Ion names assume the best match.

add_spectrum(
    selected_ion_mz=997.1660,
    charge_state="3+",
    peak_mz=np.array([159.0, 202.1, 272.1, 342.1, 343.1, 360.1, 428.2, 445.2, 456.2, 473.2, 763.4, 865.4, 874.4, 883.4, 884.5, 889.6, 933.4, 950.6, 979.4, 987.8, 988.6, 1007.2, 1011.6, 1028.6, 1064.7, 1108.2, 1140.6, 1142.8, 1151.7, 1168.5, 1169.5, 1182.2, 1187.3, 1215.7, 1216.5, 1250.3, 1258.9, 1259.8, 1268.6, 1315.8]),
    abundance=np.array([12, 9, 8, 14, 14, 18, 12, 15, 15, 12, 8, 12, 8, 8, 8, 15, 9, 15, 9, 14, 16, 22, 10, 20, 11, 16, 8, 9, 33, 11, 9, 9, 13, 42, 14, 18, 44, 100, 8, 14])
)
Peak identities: nothing assigned
Likeliest peptide: no confident match

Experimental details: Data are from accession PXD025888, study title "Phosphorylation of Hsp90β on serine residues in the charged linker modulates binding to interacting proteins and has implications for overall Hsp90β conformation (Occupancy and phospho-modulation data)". Sample from Homo sapiens. Measured on Orbitrap Fusion. Expect fragment mass errors of up to 0.5 m/z.